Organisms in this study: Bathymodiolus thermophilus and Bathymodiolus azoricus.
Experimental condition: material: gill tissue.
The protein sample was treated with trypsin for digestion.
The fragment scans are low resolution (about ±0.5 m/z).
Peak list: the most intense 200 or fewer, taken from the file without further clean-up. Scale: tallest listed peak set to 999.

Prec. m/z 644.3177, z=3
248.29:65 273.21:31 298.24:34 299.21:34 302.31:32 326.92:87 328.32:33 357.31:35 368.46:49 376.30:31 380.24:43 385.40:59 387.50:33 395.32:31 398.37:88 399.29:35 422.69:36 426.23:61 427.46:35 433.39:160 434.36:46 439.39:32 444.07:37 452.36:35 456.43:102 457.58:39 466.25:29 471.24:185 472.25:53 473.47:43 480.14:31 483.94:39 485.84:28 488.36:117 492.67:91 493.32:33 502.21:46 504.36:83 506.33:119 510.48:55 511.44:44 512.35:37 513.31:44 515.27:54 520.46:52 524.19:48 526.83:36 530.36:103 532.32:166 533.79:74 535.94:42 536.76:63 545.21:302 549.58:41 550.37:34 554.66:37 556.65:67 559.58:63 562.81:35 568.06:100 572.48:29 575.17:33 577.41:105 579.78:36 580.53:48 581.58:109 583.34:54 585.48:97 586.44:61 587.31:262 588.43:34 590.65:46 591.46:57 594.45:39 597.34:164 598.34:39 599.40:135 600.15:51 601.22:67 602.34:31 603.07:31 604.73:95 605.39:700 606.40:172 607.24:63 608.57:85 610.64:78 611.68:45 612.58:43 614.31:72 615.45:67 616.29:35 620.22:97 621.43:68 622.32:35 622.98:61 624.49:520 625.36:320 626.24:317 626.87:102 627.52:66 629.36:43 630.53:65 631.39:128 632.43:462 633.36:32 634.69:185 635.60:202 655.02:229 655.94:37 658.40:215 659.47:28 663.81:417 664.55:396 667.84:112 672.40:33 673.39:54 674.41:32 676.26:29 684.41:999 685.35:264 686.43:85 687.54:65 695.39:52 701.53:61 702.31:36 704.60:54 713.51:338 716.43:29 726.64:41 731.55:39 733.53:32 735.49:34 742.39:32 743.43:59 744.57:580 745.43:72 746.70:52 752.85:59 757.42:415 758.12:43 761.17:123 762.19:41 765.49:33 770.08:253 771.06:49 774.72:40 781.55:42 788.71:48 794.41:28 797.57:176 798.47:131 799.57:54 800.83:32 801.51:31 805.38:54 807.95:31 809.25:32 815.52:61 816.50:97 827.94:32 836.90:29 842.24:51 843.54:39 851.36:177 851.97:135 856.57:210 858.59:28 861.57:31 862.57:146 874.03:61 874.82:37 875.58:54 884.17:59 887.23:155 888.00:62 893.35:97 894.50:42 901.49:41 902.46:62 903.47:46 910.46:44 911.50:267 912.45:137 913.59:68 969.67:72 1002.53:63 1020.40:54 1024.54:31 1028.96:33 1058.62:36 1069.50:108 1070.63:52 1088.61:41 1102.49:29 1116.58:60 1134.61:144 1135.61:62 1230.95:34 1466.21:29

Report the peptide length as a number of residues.
18 residues long.

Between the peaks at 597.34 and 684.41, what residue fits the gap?
Difference 87.07, in line with serine (S) (residue mass 87.03).

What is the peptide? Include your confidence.
GTAYLVEQSANISSDFTK (near certain)

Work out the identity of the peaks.
684.41 -> y6; 605.39 -> b6; 624.49 -> b12²⁺; 663.81 -> y12²⁺; 713.51 -> y13²⁺; 911.50 -> y8; 685.35 -> y6 M+1; 587.31 -> b6-H2O; 770.08 -> y14²⁺; 655.02 -> y12-H2O²⁺; 851.36 -> y15²⁺; 797.57 -> y7; 606.40 -> b6 M+1; 597.34 -> y5; 887.23 -> y16²⁺; 862.57 -> b8; 1134.61 -> b11; 912.45 -> y8 M+1; 599.40 -> y11²⁺; 506.33 -> b5; 488.36 -> b5-H2O; 667.84 -> b13²⁺; 1069.50 -> y10; 577.41 -> a6; 456.43 -> y8²⁺; 568.06 -> b11²⁺; 893.35 -> b17²⁺ or y8-H2O; 248.29 -> y2; 1135.61 -> b11 M+1; 1070.63 -> y10 M+1; 598.34 -> y5 M+1; 588.43 -> b6-H2O M+1; 395.32 -> y3

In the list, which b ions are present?
b5, b6, b8, b11, b12 and b13.

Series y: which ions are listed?
y2, y3, y5, y6, y7, y8, y10, y11, y12, y13, y14, y15 and y16.

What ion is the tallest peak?
mz=684.41; ion=y6; description=the last 6 residues (SSDFTK), charge 1+